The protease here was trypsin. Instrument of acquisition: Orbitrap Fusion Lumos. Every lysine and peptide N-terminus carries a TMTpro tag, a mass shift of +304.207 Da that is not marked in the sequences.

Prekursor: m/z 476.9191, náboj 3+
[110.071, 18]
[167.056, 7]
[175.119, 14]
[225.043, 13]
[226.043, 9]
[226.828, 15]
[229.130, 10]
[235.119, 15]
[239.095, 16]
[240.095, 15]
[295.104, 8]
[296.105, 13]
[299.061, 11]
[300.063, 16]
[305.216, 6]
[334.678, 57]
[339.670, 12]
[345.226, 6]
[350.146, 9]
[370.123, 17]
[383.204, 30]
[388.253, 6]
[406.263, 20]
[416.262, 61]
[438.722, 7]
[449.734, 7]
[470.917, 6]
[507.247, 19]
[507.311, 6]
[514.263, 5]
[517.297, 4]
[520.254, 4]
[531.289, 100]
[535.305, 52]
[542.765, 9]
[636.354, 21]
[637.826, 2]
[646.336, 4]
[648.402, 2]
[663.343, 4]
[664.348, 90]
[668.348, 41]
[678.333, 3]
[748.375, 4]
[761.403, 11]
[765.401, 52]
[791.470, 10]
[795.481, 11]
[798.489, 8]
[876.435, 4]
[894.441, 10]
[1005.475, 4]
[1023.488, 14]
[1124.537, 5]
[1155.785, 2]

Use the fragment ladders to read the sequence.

Given a precursor m/z of 476.9191 and a charge of 3+, the neutral mass equals 1427.735 Da.

y ladder from the C-terminus, baseline water + proton = 19.018:
y1 175.119: +156.101 = R
y3 345.226: +170.107 = a gap that may be A + V, or G + L/I (this step gives no order)
y4 416.262: +71.036 = A
y5 531.289: +115.027 = D
y6 668.348: +137.059 = H
y7 765.401: +97.053 = P
y8 894.441: +129.040 = E
y9 1023.488: +129.047 = E
Last y -> MH+ (whole peptide): 405.25 = T with the terminal +304.21

b ladder, starting at 1.007 for a proton, read from the N-terminus:
b1 406.263: +405.256 = T with the terminal +304.21
b2 535.305: +129.042 = E
b3 664.348: +129.043 = E
b4 761.403: +97.055 = P

What the steps support is TEEPHDA[170.107]R; they leave the rest open.

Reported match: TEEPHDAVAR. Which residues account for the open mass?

VA accounts for the 170.107 gap (calc. 170.106).
Whole peptide: calculated 1427.733 Da, measured 1427.735.

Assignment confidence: 99%
What each peak is: {"y5": 531.289, "b3": 664.348, "y4": 416.262, "y6(2+)": 334.678, "y7": 765.401, "b2": 535.305, "y6": 668.348, "y7(2+)": 383.204, "a3": 636.354, "b1": 406.263, "b6(2+)": 507.247, "imm H": 110.071, "int PH": 235.119, "y1": 175.119, "y9": 1023.488, "b4": 761.403, "y8": 894.441, "y2-NH3": 229.130, "int PHD": 350.146, "b7(2+)": 542.765, "y8-H2O(2+)": 438.722, "b5(2+)": 449.734, "a2": 507.311, "whole tag": 305.216, "p-H2O(3+)": 470.917, "y3": 345.226, "y5-NH3": 514.263, "b3-H2O": 646.336, "b2-H2O": 517.297, "y8-H2O": 876.435, "y7-NH3": 748.375, "int PHDAV": 520.254, "y9-H2O": 1005.475}